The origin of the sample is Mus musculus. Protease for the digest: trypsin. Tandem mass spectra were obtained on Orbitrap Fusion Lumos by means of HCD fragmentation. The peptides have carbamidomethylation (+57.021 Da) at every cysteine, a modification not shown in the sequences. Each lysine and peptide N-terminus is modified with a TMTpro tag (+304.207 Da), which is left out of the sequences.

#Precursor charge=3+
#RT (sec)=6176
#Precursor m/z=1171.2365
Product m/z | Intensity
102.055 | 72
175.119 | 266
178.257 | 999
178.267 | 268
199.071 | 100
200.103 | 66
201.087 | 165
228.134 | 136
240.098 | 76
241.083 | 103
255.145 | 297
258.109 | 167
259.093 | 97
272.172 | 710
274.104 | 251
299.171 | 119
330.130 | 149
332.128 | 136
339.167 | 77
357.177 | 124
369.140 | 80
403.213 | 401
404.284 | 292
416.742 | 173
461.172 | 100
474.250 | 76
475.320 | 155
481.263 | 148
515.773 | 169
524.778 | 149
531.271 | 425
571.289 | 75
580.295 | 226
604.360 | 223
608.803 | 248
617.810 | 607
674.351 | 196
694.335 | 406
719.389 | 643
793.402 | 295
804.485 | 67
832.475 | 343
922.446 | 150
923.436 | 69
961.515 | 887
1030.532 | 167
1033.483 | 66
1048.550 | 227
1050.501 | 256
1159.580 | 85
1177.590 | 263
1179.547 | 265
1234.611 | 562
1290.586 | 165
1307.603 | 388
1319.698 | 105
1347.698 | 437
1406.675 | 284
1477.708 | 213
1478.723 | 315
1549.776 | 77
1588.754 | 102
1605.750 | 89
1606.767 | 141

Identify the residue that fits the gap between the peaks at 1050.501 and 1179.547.
They sit 129.046 apart, and that matches glutamine (Q) with deamidation (residue mass 129.043).

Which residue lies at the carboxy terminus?
R, arginine.

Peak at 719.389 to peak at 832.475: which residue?
A residue mass of 113.084, that of leucine or isoleucine (L/I), matches the observed gap of 113.086.

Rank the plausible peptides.
VAEDLESEGLMAEEVQAVQQ[Deamidated]QEVYGAMPR 95%

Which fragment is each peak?
102.055 is imm(E) | 175.119 is y1 | 200.103 is internal QA | 201.087 is internal AE | 228.134 is internal VQ | 241.083 is internal EE-H2O | 255.145 is y2-NH3 | 258.109 is internal QQ[Deamidated] | 259.093 is internal EE | 272.172 is y2 | 274.104 is internal SEG | 299.171 is internal VQA | 330.130 is internal AEE | 332.128 is internal MAE | 339.167 is internal EVQ-H2O | 357.177 is internal EVQ | 403.213 is y3 | 404.284 is b1 | 461.172 is internal MAEE | 474.250 is y4 | 475.320 is b2 | 531.271 is y5 | 604.360 is b3 | 694.335 is y6 | 719.389 is b4 | 793.402 is y7 | 832.475 is b5 | 922.446 is y8 | 961.515 is b6 | 1030.532 is b7-H2O | 1033.483 is y9-NH3 | 1048.550 is b7 | 1050.501 is y9 | 1159.580 is b8-H2O | 1177.590 is b8 | 1179.547 is y10 | 1234.611 is b9 | 1290.586 is y11-NH3 | 1307.603 is y11 | 1319.698 is a10 | 1347.698 is b10 | 1406.675 is y12 | 1477.708 is y13 | 1478.723 is y13 isotope | 1549.776 is b12 | 1588.754 is y14-NH3

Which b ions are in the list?
b1, b2, b3, b4, b5, b6, b7, b8, b9, b10 and b12.

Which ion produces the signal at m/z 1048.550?
mz=1048.550; ion=b7; description=the first 7 residues (VAEDLES), charge 1+